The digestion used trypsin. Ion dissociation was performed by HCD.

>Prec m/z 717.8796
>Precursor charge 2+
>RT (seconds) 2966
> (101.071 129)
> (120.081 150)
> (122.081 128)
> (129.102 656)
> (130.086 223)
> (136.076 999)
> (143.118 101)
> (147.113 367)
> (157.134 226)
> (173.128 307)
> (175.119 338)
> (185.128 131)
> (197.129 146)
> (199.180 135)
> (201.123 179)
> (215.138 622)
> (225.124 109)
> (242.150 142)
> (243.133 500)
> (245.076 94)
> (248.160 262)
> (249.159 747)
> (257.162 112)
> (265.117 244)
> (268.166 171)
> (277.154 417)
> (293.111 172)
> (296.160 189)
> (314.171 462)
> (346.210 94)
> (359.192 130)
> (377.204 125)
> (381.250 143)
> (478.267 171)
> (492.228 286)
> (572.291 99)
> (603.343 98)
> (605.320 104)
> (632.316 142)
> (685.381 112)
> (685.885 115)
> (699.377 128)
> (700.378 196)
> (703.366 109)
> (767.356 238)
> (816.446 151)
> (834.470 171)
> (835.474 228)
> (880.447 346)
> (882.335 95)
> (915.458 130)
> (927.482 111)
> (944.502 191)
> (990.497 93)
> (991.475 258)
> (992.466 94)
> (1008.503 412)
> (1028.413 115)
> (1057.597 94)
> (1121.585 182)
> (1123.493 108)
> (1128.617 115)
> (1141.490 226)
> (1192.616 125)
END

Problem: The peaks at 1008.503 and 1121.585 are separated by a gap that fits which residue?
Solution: Peak-to-peak difference 113.082; matches leucine or isoleucine (L/I), residue mass 113.084.

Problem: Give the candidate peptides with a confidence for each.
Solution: ELAIQIM(ox)DETKK
Probability correct: 99%

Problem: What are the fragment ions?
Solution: y1 = 147.113; y6 = 767.356; y7 = 880.447; y8 = 1008.503; y9 = 1121.585; y10 = 1192.616; b2 = 243.133; b3 = 314.171; y1-H2O = 129.102; y1-NH3 = 130.086; y6-CH4SO = 703.366; y7-CH4SO = 816.446; y8-CH4SO = 944.502; y8-H2O = 990.497; y8-NH3 = 991.475; y10-CH4SO = 1128.617; b2-H2O = 225.124; b3-H2O = 296.160; a2 = 215.138; internal-ETK = 359.192; Q immonium = 101.071

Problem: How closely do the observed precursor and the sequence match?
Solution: With a calculated m/z of 717.8791, the error comes to +0.7 ppm.

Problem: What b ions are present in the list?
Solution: b2 and b3.

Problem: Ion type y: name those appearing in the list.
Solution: y1, y6, y7, y8, y9 and y10.